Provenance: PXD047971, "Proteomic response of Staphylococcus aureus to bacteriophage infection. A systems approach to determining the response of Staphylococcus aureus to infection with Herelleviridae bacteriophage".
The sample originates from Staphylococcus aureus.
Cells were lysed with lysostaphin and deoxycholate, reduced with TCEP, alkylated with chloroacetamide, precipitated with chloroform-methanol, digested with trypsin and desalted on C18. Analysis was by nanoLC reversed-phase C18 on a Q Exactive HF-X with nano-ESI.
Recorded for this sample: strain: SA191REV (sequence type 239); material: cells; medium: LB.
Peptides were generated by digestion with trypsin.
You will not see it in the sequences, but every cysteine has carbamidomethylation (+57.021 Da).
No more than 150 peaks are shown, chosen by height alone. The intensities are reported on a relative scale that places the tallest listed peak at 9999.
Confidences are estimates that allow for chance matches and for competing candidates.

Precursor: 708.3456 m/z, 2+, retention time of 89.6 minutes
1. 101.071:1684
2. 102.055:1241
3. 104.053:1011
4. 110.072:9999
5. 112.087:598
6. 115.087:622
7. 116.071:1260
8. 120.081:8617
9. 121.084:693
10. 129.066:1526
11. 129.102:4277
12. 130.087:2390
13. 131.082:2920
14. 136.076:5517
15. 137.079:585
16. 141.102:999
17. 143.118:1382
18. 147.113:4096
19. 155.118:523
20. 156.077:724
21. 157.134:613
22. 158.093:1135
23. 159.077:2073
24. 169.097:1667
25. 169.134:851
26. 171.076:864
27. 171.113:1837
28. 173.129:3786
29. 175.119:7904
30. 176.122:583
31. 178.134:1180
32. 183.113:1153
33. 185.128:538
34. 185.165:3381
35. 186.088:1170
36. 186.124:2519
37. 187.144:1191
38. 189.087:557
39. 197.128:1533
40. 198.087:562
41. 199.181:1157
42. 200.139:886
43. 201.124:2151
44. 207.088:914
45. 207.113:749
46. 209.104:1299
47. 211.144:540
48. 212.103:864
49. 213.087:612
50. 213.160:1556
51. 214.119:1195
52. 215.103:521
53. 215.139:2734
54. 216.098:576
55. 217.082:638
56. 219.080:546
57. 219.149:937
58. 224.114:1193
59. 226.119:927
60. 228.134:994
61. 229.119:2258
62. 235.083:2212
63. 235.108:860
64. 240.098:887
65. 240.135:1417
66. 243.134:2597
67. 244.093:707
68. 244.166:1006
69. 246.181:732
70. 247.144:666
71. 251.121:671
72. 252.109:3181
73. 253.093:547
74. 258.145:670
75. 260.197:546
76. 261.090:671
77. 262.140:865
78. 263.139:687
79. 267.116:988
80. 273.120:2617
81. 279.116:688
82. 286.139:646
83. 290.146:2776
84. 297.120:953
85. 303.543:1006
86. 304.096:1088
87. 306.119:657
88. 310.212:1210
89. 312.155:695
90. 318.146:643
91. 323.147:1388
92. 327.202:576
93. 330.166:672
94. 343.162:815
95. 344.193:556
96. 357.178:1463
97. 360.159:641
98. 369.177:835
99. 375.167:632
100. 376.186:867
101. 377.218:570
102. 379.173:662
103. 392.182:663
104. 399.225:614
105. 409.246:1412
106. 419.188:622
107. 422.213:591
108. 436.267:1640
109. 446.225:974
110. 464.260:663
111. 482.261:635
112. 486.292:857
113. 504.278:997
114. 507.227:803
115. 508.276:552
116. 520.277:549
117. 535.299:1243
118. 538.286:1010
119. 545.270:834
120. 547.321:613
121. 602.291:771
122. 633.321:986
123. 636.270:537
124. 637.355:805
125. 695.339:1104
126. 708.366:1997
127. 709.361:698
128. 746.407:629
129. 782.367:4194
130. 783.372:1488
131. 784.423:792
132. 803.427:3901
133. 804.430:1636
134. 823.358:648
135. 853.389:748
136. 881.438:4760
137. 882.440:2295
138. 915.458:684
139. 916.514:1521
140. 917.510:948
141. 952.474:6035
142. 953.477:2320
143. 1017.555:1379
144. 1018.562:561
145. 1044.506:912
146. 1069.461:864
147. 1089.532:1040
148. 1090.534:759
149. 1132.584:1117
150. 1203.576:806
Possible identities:
  SANVEMFVEYVK (99%)
Modifications: none
Chemical formula: C64H98N14O20S
Protein match: PH domain-containing protein (ACR79_07795, A0A0D3QAJ7)
Taxon: Staphylococcus aureus
Measured neutral mass: 1414.677 Da
Peak labels:
immonium F 120.081
immonium Y 136.076
y1-H2O 129.102
y1 147.113
a2 131.082
b3 273.120
y1-NH3 130.087
b2 159.077
y3 409.246
immonium E 102.055
immonium M 104.053
y4 538.286
y8 1044.506
internal FVE 376.186
internal NVE 343.162
y5 637.355
internal VEMF 507.227
y6 784.423
y2 246.181
immonium F M+1 121.084
y7 915.458
internal VEY 392.182
internal VEM 360.159
immonium Y M+1 137.079
y4-H2O 520.277